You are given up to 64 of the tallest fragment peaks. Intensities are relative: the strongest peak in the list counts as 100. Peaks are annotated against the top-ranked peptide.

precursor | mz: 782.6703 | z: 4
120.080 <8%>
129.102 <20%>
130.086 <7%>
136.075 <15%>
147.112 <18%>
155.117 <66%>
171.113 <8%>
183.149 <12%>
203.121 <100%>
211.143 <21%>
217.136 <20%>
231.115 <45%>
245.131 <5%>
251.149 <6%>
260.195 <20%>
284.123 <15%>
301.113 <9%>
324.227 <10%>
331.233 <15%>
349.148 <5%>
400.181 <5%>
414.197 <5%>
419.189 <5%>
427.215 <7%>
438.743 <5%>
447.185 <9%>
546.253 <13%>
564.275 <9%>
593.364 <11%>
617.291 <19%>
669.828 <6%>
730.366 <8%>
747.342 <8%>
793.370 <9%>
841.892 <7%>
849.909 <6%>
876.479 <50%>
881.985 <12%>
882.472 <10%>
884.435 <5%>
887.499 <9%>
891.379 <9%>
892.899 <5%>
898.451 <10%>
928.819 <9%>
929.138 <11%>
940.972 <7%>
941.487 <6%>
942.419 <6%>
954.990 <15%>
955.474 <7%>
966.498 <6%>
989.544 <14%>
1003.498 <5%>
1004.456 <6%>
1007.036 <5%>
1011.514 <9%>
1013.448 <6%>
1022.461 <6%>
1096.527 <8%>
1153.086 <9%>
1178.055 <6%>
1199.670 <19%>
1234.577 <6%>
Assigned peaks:
m/z 147.112: y1 +K
m/z 260.195: y2 +I
m/z 331.233: y3 +A
m/z 593.364: y5 +YV
m/z 876.479: y8 +PAD
m/z 438.743: y8^2
m/z 881.985: y16^2
m/z 928.819: y25^3
m/z 231.115: b2 +VM
m/z 129.102: y1-H2O
m/z 130.086: y1-NH3
m/z 1234.577: b11-H2O
m/z 203.121: a2
m/z 284.123: PAD internal
m/z 301.113: GEN internal
m/z 324.227: PII internal
m/z 400.181: GENV internal
m/z 414.197: IGEN internal
m/z 427.215: PTLD internal
m/z 447.185: PADY internal
m/z 546.253: PADYV internal
m/z 564.275: PTLDH internal
m/z 617.291: PADYVA internal
m/z 136.075: immonium Y
Proposed peptide: VMIGENVDEKHLPTLDHPIIPADYVAIK, probability 90%
Modifications: none
Monoisotopic mass: 3126.6424 Da
Matched intensity: 52%
Bond coverage: 8 of 27
Observed mass: 3126.652 Da
Order not shown by the fragments: V1-M2, G4-L12, P13-I20, P21-D23, Y24-V25

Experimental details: The specimen is from Homo sapiens. The sample: clinical group: histologically normal; time: fetal; material: liver; extract: basic reversed-phase peptide fractionation; method: basic reversed-phase fractionation, LTQ Orbitrap Elite; fraction: 22. enzyme=trypsin. Which fragmentation method? HCD.